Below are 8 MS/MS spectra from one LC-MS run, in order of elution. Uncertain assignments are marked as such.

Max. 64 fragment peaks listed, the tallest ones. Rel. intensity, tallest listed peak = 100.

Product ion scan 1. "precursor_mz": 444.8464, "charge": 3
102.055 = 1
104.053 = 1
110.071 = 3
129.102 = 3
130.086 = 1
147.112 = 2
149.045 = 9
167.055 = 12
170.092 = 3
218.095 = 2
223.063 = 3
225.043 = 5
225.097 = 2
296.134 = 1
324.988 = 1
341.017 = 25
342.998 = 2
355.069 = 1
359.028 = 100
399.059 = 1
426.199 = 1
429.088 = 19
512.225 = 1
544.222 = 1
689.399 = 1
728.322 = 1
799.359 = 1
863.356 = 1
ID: NMSHASHDM[Oxidation]MR, 30% or NMSHASHDMM[Oxidation]R, 25% or something else, 45%
The peaks do not settle the modification site.
Fragment annotation (best match): imm M at 104.053, imm H at 110.071, a2 at 218.095, y9-CH4SO²⁺ at 512.225, y9²⁺ at 544.222, y7 at 863.356

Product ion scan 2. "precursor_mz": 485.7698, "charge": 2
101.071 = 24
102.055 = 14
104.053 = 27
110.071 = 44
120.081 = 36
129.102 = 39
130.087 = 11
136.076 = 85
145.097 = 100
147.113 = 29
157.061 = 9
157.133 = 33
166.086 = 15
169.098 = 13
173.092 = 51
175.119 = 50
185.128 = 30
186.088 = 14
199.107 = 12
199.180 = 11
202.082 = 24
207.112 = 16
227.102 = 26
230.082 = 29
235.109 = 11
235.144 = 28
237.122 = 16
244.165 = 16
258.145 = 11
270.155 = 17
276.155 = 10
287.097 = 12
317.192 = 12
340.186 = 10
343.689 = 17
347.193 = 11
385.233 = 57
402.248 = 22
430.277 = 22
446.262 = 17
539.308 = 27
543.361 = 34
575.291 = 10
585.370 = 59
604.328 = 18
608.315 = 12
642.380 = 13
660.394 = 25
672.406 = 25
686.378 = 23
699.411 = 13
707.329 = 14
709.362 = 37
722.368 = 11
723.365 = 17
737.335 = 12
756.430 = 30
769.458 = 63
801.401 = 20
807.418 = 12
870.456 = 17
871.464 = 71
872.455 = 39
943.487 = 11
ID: SNPELIAAR, 90%
Matched intensity: 18%
Fragment annotation: imm E at 102.055, y1 at 175.119, b2 at 202.082, y3 at 317.192, y7²⁺ at 385.233, y4 at 430.277, y5 at 543.361, y6 at 672.406, y7 at 769.458

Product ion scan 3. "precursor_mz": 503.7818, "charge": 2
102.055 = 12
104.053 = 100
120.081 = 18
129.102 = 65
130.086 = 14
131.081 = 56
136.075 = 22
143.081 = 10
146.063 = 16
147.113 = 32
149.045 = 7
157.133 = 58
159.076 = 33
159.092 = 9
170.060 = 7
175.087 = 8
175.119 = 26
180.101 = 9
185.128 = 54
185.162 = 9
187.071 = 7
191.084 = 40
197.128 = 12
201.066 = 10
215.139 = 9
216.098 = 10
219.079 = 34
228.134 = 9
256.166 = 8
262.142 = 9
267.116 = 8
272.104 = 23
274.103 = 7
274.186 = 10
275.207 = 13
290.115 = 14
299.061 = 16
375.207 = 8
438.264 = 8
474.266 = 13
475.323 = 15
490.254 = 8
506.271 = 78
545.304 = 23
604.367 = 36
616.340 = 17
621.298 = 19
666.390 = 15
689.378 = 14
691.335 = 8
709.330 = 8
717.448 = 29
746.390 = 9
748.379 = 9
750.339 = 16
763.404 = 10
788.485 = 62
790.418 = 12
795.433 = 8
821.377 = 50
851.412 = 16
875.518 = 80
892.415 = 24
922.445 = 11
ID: MSAIESIKK, 99%
Matched intensity: 42%
Fragment annotation: imm E at 102.055, imm M at 104.053, y1-H2O at 129.102, y1-NH3 at 130.086, y1 at 147.113, a2 at 191.084, b2-H2O at 201.066, b2 at 219.079, b3-H2O at 272.104, y2 at 275.207, b3 at 290.115, y8²⁺ at 438.264, y4 at 475.323, y5 at 604.367, y6 at 717.448, y7 at 788.485, y8 at 875.518

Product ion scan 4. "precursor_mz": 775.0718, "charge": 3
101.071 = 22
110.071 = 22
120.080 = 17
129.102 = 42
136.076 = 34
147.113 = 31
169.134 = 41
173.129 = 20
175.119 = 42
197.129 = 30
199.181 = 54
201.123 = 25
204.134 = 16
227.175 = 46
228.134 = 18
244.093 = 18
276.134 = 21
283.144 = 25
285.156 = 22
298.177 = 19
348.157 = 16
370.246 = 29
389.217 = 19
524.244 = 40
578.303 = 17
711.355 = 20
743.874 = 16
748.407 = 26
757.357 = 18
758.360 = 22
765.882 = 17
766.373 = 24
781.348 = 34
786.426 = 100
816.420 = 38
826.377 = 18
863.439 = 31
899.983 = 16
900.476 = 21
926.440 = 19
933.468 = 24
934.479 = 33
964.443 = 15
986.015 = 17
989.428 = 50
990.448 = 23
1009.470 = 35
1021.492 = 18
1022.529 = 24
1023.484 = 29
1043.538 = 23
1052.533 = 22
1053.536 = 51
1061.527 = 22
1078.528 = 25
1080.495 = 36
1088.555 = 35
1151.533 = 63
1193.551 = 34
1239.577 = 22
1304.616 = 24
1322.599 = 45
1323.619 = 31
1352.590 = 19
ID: SGELHPFTGPINKQDGTPWLK as its M+1 isotope, 55% or something else, 45%
Fragment annotation: imm Q at 101.071, imm H at 110.071, imm F at 120.080, y1-H2O at 129.102, y1 at 147.113, b5 at 524.244, y7 at 816.420, y16²⁺ at 899.983, b9 at 926.440, b10 at 1023.484, b20²⁺ at 1088.555

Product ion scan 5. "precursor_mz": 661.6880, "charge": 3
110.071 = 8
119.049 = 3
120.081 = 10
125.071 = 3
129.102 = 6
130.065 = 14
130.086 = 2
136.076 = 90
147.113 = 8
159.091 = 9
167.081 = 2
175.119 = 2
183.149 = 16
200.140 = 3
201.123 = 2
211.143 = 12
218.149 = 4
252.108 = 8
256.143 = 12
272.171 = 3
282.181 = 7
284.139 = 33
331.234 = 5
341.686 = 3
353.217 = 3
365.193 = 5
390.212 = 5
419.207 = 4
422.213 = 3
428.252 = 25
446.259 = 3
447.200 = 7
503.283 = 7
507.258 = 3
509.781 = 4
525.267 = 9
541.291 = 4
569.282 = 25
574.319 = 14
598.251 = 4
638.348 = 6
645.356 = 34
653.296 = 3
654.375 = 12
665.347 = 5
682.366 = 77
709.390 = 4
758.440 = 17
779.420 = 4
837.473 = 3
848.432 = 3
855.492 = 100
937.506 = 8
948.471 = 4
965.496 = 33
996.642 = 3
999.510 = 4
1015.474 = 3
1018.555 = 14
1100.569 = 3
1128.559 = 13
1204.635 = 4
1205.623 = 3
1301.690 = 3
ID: HNIGFIPWYPLAAGDLAK, 99%
Matched intensity: 90%
Fragment annotation: imm H at 110.071, imm F at 120.081, y1-H2O at 129.102, y1-NH3 at 130.086, imm Y at 136.076, y1 at 147.113, imm W at 159.091, int IP-CO at 183.149, y2-H2O at 200.140, y2-NH3 at 201.123, int IP at 211.143, y2 at 218.149, b2 at 252.108, int PW-CO at 256.143, int PLA at 282.181, int PW at 284.139, y3 at 331.234, b6²⁺ at 341.686, int PLAA at 353.217, b3 at 365.193, b7²⁺ at 390.212, b4 at 422.213, y9²⁺ at 428.252, y4 at 446.259, int PWY at 447.200, y5 at 503.283, y10²⁺ at 509.781, int PLAAGD at 525.267, a5 at 541.291, b5 at 569.282, y6 at 574.319, y7 at 645.356, a6 at 654.375, b6 at 682.366, y8 at 758.440, b7 at 779.420, y9 at 855.492, a8 at 937.506, b8-NH3 at 948.471, b8 at 965.496, y10 at 1018.555, a9 at 1100.569, b9 at 1128.559, y11 at 1204.635, y12 at 1301.690

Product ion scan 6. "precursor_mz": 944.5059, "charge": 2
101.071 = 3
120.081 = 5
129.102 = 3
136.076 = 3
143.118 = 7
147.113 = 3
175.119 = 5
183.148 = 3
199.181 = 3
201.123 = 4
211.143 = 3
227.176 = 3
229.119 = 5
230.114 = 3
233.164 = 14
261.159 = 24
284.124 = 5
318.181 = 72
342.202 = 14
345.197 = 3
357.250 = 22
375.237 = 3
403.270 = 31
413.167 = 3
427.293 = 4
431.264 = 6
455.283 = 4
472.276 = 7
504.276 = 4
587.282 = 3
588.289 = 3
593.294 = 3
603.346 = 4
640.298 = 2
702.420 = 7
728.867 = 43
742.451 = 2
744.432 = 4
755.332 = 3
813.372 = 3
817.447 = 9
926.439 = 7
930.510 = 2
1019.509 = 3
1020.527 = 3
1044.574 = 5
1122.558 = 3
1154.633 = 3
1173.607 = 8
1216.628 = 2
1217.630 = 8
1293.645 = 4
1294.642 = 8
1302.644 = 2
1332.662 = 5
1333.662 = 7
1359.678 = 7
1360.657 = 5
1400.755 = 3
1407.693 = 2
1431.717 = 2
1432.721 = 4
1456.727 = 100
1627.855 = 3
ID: IFGIPGEENLDVVESIR as its M+1 isotope, 90%
Matched intensity: 69%
Fragment annotation: imm F at 120.081, y1 at 175.119, int IP-CO at 183.148, int SI at 201.123, int IP at 211.143, int LD at 229.119, a2 at 233.164, b2 at 261.159, int PGE at 284.124, b3 at 318.181, y3 at 375.237, a4 at 403.270, int PGEE at 413.167, b4 at 431.264, y4 at 504.276, y5 at 603.346, int PGEENL at 640.298, y6 at 702.420, y13²⁺ at 728.867, y7 at 817.447, y8 at 930.510, y9 at 1044.574, y10 at 1173.607, y11 at 1302.644, y12 at 1359.678, y13 at 1456.727

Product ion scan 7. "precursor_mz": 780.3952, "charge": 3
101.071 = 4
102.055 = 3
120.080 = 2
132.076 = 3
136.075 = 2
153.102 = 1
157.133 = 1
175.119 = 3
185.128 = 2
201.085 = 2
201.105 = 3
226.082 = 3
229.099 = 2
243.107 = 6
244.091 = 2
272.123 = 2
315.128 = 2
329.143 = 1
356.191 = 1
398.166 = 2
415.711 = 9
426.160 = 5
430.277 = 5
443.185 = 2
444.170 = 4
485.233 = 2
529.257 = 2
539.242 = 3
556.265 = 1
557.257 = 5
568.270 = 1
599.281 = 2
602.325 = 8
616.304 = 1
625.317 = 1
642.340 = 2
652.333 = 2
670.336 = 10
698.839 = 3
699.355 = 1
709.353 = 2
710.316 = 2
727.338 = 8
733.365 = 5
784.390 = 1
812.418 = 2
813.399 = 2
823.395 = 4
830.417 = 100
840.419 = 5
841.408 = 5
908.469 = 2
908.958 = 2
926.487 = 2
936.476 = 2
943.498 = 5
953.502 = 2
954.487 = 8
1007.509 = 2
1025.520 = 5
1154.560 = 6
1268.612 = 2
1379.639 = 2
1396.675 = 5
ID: N[Deamidated]GVGDLLGGGLAENQIPMGDALAR, 99%
Matched intensity: 86%
Fragment annotation: imm Q at 101.071, imm E at 102.055, int LA-CO at 157.133, y1 at 175.119, int LA at 185.128, int AE at 201.085, int PM-CO at 201.105, int EN-H2O at 226.082, int PM at 229.099, int NQ at 243.107, int EN at 244.091, b3 at 272.123, int AEN at 315.128, b4 at 329.143, int NQI at 356.191, y8²⁺ at 415.711, b5-H2O at 426.160, y4 at 430.277, int AENQ at 443.185, b5 at 444.170, int ENQI at 485.233, a6 at 529.257, b6-H2O at 539.242, b6 at 557.257, y6 at 602.325, a7 at 642.340, b7-H2O at 652.333, b7 at 670.336, b8-H2O at 709.353, y7 at 733.365, b9 at 784.390, y8-H2O at 812.418, y8-NH3 at 813.399, b10-H2O at 823.395, y8 at 830.417, b10 at 841.408, y9-NH3 at 926.487, b11-H2O at 936.476, y9 at 943.498, b11 at 954.487, b12-H2O at 1007.509, b12 at 1025.520, b13 at 1154.560, b14 at 1268.612, b15-NH3 at 1379.639, b15 at 1396.675

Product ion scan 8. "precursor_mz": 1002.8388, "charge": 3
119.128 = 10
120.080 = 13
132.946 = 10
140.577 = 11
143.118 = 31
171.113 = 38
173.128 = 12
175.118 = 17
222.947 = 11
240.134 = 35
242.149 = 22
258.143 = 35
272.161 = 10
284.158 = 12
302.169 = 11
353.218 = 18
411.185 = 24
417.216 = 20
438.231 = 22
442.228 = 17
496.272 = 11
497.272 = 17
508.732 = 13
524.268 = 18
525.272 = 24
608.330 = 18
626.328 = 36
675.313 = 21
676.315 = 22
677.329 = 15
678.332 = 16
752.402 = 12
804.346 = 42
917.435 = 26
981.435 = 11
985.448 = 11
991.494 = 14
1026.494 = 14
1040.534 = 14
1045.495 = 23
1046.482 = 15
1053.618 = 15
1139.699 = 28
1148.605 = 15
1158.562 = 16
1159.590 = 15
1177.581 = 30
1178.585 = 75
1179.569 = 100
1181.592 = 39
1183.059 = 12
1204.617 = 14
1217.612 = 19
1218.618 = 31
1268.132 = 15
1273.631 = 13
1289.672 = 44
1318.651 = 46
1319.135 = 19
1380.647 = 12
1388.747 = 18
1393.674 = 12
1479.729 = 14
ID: AVSITTAPSVAAVDEIADLLQLEEENQR and an aluminium ion in place of three protons (+23.958 Da), position not fixed by the fragments, 40% or something else, 60%
Fragment annotation: a2 at 143.118, b2 at 171.113, y1 at 175.118, b3-H2O at 240.134, int VAA at 242.149, b3 at 258.143, int SIT at 302.169, b4-H2O at 353.218, y3 at 417.216, y5 at 675.313, y6 at 804.346, y7 at 917.435, y8 at 1045.495, y9 at 1158.562, y22²⁺ at 1217.612, y23²⁺ at 1268.132, y24²⁺ at 1318.651

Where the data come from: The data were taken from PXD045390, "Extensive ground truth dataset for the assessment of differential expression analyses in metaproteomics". Cleavage enzyme: trypsin. Which instrument and fragmentation? Orbitrap Exploris 480 and HCD.